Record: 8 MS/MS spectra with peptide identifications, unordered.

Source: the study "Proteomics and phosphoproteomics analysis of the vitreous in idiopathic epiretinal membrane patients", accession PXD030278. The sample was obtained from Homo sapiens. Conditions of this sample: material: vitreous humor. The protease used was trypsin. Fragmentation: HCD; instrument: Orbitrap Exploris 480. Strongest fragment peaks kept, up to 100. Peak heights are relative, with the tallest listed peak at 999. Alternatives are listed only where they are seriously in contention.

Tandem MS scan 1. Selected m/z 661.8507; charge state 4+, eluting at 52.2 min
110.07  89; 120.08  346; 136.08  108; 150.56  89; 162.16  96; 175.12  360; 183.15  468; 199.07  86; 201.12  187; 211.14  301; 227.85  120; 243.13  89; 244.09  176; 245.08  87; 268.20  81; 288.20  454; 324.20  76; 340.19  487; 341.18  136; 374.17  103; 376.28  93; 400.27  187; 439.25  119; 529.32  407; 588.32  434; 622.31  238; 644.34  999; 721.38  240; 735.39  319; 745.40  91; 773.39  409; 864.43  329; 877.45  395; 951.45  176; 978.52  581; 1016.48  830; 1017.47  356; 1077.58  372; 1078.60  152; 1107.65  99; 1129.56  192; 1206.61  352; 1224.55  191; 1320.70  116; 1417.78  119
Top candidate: [TMT6plex]-GIEDEQDLVPLEVTGVVFHYR
Certainty: 99%
Could also be: none
Monoisotopic mass: 2643.3747 Da
Error: -0.4 ppm
Share of listed intensity explained: 68%
Interpreted peaks: [(175.12, "y(1)"), (622.31, "y(4)"), (721.38, "y(5)"), (877.45, "y(7)"), (978.52, "y(8)"), (1077.58, "y(9)"), (1206.61, "y(10)"), (400.27, "b(2)"), (529.32, "b(3)"), (644.34, "b(4)"), (773.39, "b(5)"), (1016.48, "b(7)"), (1129.56, "b(8)"), (745.40, "a(5)"), (183.15, "internal PL-CO"), (201.12, "internal VT"), (211.14, "internal PL"), (244.09, "internal QD"), (245.08, "internal ED"), (340.19, "internal PLE"), (439.25, "internal VPLE"), (110.07, "immonium H"), (120.08, "immonium F"), (136.08, "immonium Y")]

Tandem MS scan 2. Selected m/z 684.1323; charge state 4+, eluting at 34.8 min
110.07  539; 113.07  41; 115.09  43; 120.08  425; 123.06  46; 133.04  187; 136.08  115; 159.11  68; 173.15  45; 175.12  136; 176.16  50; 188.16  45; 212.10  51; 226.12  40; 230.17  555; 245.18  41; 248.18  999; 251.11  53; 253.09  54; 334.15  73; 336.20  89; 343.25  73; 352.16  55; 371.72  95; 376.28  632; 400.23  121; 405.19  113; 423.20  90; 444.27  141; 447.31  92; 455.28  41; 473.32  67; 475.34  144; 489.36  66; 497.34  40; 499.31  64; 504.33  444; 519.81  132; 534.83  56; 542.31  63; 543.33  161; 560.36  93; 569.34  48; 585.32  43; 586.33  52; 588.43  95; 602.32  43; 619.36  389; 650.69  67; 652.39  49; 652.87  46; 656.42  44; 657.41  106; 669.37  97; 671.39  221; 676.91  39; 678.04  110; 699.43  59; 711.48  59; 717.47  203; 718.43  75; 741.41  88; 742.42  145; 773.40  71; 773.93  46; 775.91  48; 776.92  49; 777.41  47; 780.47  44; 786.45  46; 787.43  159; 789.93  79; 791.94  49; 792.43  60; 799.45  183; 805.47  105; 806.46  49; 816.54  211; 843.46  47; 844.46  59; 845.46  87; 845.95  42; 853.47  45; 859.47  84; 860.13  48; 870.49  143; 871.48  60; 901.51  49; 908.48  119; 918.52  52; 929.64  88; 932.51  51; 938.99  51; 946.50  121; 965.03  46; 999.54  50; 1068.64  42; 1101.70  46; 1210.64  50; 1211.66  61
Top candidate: [TMT6plex]-VDVQAGAC[Carbamidomethyl]EGK[TMT6plex]LELSVDGAK[TMT6plex]
Certainty: 99%
Could also be: none
Monoisotopic mass: 2732.4987 Da
Error: +0.5 ppm
Share of listed intensity explained: 36%
Interpreted peaks: [(376.28, "y(1)"), (447.31, "y(2)"), (504.33, "y(3)"), (619.36, "y(4)"), (718.43, "y(5)"), (805.47, "y(6)"), (932.51, "y(13)++"), (444.27, "b(2)"), (543.33, "b(3)"), (671.39, "b(4)"), (742.42, "b(5)"), (799.45, "b(6)"), (870.49, "b(7)"), (787.43, "b(11)++"), (908.48, "b(13)++"), (965.03, "b(14)++"), (853.47, "b(7)-NH3"), (999.54, "b(15)-H2O++"), (657.41, "internal EGK[TMT6plex]L"), (133.04, "immonium C(cam)"), (230.17, "cleaved tag")]

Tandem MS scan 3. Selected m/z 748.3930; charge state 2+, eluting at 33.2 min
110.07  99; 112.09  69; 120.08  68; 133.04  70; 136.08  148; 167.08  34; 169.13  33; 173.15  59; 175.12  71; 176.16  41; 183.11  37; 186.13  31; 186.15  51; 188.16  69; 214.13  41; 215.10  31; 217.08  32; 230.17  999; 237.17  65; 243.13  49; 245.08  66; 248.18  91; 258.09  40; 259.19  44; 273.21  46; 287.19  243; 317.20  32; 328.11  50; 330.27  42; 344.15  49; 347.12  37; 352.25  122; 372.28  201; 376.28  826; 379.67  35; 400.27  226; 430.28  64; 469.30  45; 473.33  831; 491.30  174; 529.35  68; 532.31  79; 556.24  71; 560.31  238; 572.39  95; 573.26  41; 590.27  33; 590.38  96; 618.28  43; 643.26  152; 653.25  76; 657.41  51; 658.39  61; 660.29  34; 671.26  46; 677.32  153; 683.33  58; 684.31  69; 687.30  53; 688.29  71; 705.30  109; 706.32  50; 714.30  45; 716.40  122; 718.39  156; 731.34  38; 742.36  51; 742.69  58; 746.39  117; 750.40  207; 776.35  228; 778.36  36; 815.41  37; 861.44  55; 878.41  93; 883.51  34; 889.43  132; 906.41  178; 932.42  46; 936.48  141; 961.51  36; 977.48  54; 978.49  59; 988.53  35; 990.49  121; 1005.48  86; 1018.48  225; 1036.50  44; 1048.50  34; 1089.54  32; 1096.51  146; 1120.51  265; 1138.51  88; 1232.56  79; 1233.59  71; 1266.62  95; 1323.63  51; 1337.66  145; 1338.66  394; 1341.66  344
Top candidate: [TMT6plex]-GIC[Carbamidomethyl]WC[Carbamidomethyl]VDK[TMT6plex]
Certainty: 99%
Could also be: none
Monoisotopic mass: 1494.7729 Da
Error: -1.0 ppm
Share of listed intensity explained: 40%
Interpreted peaks: [(376.28, "y(1)"), (491.30, "y(2)"), (590.38, "y(3)"), (750.40, "y(4)"), (936.48, "y(5)"), (1096.51, "y(6)"), (287.19, "b(1)"), (400.27, "b(2)"), (560.31, "b(3)"), (746.39, "b(4)"), (906.41, "b(5)"), (1005.48, "b(6)"), (1120.51, "b(7)"), (259.19, "a(1)"), (372.28, "a(2)"), (532.31, "a(3)"), (718.39, "a(4)"), (133.04, "immonium C(cam)"), (230.17, "cleaved tag")]

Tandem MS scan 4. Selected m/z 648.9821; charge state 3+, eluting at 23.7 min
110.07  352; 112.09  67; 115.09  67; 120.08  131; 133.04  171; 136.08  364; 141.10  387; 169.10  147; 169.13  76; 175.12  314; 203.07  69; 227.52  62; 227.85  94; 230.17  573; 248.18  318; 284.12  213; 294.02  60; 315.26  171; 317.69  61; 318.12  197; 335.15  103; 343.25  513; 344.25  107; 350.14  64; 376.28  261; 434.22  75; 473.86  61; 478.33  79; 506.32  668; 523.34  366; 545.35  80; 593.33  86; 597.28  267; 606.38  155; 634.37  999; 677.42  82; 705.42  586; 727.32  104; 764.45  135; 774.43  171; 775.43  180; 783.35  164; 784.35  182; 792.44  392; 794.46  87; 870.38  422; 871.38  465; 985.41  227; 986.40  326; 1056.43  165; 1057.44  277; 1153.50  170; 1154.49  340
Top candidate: [TMT6plex]-LYQASPADSGEYVC[Carbamidomethyl]R
Certainty: 99%
Could also be: none
Monoisotopic mass: 1943.9250 Da
Error: -0.3 ppm
Share of listed intensity explained: 71%
Interpreted peaks: [(175.12, "y(1)"), (335.15, "y(2)"), (434.22, "y(3)"), (597.28, "y(4)"), (783.35, "y(6)"), (870.38, "y(7)"), (985.41, "y(8)"), (1056.43, "y(9)"), (1153.50, "y(10)"), (343.25, "b(1)"), (506.32, "b(2)"), (634.37, "b(3)"), (705.42, "b(4)"), (792.44, "b(5)"), (318.12, "y(2)-NH3"), (774.43, "b(5)-H2O"), (775.43, "b(5)-NH3"), (315.26, "a(1)"), (478.33, "a(2)"), (606.38, "a(3)"), (677.42, "a(4)"), (764.45, "a(5)"), (141.10, "internal PA-CO"), (169.10, "internal PA"), (203.07, "internal DS"), (284.12, "internal PAD"), (350.14, "internal GEY"), (112.09, "immonium R-NH3"), (133.04, "immonium C(cam)"), (136.08, "immonium Y"), (230.17, "cleaved tag"), (871.38, "y(7) isotope")]

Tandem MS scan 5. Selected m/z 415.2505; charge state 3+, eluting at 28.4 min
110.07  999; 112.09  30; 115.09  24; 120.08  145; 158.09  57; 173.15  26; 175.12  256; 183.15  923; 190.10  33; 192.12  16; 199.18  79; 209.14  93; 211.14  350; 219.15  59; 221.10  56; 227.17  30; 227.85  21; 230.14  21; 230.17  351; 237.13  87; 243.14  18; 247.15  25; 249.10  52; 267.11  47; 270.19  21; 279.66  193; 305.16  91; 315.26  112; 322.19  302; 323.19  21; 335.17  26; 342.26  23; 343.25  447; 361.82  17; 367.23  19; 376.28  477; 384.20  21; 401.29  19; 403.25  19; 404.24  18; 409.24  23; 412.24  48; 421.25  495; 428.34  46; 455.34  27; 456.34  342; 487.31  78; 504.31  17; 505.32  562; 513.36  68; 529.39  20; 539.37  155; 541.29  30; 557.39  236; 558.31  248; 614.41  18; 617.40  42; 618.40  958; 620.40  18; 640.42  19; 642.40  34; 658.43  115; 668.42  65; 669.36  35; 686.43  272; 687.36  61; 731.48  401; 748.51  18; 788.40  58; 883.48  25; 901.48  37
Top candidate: [TMT6plex]-LLTEHVFR
Certainty: 99%
Could also be: none
Monoisotopic mass: 1242.7287 Da
Error: +0.7 ppm
Share of listed intensity explained: 56%
Interpreted peaks: [(175.12, "y(1)"), (322.19, "y(2)"), (421.25, "y(3)"), (558.31, "y(4)"), (279.66, "y(4)++"), (687.36, "y(5)"), (788.40, "y(6)"), (901.48, "y(7)"), (343.25, "b(1)"), (456.34, "b(2)"), (557.39, "b(3)"), (686.43, "b(4)"), (412.24, "b(5)++"), (158.09, "y(1)-NH3"), (305.16, "y(2)-NH3"), (541.29, "y(4)-NH3"), (335.17, "y(5)-H2O++"), (883.48, "y(7)-H2O"), (539.37, "b(3)-H2O"), (668.42, "b(4)-H2O"), (403.25, "b(5)-H2O++"), (315.26, "a(1)"), (428.34, "a(2)"), (529.39, "a(3)"), (658.43, "a(4)"), (409.24, "prec-H2O+++"), (209.14, "internal HV-CO"), (219.15, "internal VF-CO"), (237.13, "internal HV"), (247.15, "internal VF"), (249.10, "internal EH-H2O"), (267.11, "internal EH"), (384.20, "internal HVF"), (110.07, "immonium H"), (112.09, "immonium R-NH3"), (120.08, "immonium F"), (230.17, "cleaved tag")]

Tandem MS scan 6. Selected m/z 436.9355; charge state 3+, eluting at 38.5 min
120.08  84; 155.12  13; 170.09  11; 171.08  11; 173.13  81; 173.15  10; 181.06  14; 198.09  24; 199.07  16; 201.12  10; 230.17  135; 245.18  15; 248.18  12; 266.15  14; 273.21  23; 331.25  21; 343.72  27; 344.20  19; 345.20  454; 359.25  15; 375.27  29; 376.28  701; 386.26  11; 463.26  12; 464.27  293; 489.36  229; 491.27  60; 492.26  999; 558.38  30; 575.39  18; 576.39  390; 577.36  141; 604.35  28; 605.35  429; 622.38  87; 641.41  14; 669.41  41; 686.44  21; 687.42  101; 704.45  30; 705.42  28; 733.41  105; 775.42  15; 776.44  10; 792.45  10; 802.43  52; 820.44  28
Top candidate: [TMT6plex]-DFLQSLK[TMT6plex]
Certainty: 99%
Could also be: none
Monoisotopic mass: 1307.7855 Da
Error: -0.6 ppm
Share of listed intensity explained: 89%
Interpreted peaks: [(376.28, "y(1)"), (489.36, "y(2)"), (245.18, "y(2)++"), (576.39, "y(3)"), (704.45, "y(4)"), (345.20, "b(1)"), (492.26, "b(2)"), (605.35, "b(3)"), (733.41, "b(4)"), (820.44, "b(5)"), (359.25, "y(1)-NH3"), (558.38, "y(3)-H2O"), (686.44, "y(4)-H2O"), (687.42, "y(4)-NH3"), (343.72, "y(4)-H2O++"), (802.43, "b(5)-H2O"), (464.27, "a(2)"), (577.36, "a(3)"), (792.45, "a(5)"), (173.13, "internal SL-CO"), (201.12, "internal SL"), (120.08, "immonium F"), (230.17, "cleaved tag")]

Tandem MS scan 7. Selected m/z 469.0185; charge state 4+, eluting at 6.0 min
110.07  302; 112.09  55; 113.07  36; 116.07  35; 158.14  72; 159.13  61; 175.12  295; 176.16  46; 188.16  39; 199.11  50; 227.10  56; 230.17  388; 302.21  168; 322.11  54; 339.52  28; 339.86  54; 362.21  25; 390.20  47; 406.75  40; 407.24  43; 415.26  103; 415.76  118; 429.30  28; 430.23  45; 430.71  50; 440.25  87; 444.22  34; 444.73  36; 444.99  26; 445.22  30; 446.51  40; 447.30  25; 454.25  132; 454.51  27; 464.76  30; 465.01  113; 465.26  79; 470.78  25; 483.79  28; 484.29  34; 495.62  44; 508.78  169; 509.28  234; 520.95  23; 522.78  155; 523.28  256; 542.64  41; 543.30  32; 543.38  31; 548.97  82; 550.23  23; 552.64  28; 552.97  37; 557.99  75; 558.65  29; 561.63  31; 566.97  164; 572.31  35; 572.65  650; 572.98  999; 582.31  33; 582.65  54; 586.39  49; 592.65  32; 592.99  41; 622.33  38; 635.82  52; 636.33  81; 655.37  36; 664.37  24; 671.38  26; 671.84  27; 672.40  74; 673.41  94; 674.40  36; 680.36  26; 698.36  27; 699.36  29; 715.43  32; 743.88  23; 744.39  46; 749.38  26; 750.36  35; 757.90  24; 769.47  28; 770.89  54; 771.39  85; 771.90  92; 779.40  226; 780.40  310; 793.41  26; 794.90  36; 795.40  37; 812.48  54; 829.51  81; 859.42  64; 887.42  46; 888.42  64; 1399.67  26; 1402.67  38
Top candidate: [TMT6plex]-C[Carbamidomethyl]C[Carbamidomethyl]K[TMT6plex]HPEAK[TMT6plex]R
Certainty: 99%
Could also be: none
Monoisotopic mass: 1872.0431 Da
Error: +1.0 ppm
Share of listed intensity explained: 26%
Interpreted peaks: [(175.12, "y(1)"), (302.21, "y(3)++"), (829.51, "y(5)"), (415.26, "y(5)++"), (483.79, "y(6)++"), (390.20, "b(1)"), (550.23, "b(2)"), (454.25, "b(3)++"), (522.78, "b(4)++"), (635.82, "b(6)++"), (586.39, "y(3)-NH3"), (715.43, "y(4)-NH3"), (812.48, "y(5)-NH3"), (406.75, "y(5)-NH3++"), (362.21, "a(1)"), (464.76, "prec-NH3++++"), (110.07, "immonium H"), (112.09, "immonium R-NH3"), (230.17, "cleaved tag"), (636.33, "b(6)++ isotope")]

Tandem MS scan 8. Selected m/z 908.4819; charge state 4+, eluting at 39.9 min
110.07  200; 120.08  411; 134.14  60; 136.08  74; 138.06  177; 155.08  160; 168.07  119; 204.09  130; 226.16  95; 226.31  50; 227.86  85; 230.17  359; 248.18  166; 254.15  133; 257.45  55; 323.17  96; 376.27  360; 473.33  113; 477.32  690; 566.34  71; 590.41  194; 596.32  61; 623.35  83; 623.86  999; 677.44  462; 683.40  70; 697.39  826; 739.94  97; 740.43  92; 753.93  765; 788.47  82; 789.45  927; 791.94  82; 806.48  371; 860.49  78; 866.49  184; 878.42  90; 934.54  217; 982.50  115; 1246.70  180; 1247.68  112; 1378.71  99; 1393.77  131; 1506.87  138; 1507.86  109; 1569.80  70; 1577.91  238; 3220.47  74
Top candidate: [TMT6plex]-K[TMT6plex]LSENTDFLAPGVSSFTDSNQQESITK[TMT6plex]
Certainty: 99%
Could also be: none
Monoisotopic mass: 3629.9033 Da
Error: -1.3 ppm
Share of listed intensity explained: 76%
Interpreted peaks: [(376.27, "y(1)"), (477.32, "y(2)"), (590.41, "y(3)"), (677.44, "y(4)"), (806.48, "y(5)"), (934.54, "y(6)"), (1378.71, "y(10)"), (566.34, "b(6)++"), (1246.70, "b(7)"), (623.86, "b(7)++"), (1393.77, "b(8)"), (697.39, "b(8)++"), (1506.87, "b(9)"), (753.93, "b(9)++"), (1577.91, "b(10)"), (789.45, "b(10)++"), (866.49, "b(12)++"), (788.47, "y(5)-H2O"), (155.08, "internal PG"), (254.15, "internal PGV"), (120.08, "immonium F"), (230.17, "cleaved tag")]